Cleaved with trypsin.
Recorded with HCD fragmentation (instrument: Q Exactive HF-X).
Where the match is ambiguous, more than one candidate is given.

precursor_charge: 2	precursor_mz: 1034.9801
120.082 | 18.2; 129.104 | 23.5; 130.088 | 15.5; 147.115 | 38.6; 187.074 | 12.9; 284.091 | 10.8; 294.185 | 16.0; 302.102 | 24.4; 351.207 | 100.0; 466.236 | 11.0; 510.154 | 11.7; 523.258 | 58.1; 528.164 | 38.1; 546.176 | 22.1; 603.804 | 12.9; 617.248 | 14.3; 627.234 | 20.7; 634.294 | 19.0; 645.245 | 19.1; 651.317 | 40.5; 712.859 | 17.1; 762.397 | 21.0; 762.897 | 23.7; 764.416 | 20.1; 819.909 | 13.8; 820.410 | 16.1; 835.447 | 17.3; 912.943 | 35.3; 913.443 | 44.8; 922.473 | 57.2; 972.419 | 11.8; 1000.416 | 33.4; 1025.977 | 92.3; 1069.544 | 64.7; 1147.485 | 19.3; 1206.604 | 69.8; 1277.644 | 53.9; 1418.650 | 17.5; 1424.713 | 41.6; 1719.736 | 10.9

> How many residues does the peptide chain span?
The peptide is 19 residues long.

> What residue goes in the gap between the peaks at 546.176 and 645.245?
It works out to 99.069, which fits valine (V) (residue mass 99.068).

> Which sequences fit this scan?
1) EN[Deamidated]GEDVFAHFSAIQGDGFK, probability 0.98

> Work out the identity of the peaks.
120.082 (immonium F), 129.104 (y1-H2O+), 130.088 (y1-NH3+), 147.115 (y1+), 187.074 (int GE), 284.091 (b3-H2O+), 294.185 (y2+), 302.102 (b3+), 351.207 (y3+), 466.236 (y4+), 523.258 (y5+), 528.164 (b5-H2O+), 546.176 (b5+), 603.804 (y11++), 617.248 (a6+), 627.234 (b6-H2O+), 634.294 (y6-NH3+), 645.245 (b6+), 651.317 (y6+), 712.859 (y13++), 762.397 (y14++), 762.897 (y14++ isotope), 819.909 (y15++), 820.410 (y15++ isotope), 835.447 (y8+), 912.943 (y17++), 913.443 (y17++ isotope), 922.473 (y9+), 972.419 (a9+), 1000.416 (b9+), 1025.977 (precursor-H2O++), 1069.544 (y10+), 1147.485 (b10+), 1206.604 (y11+), 1277.644 (y12+), 1418.650 (b13+), 1424.713 (y13+)

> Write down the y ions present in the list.
y1, y2, y3, y4, y5, y6, y8, y9, y10, y11, y12, y13, y14, y15 and y17.

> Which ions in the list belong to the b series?
b3, b5, b6, b9, b10 and b13.

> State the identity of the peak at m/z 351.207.
At m/z 351.207 the ion is y3+, which denotes the last 3 residues (GFK), charge 1+.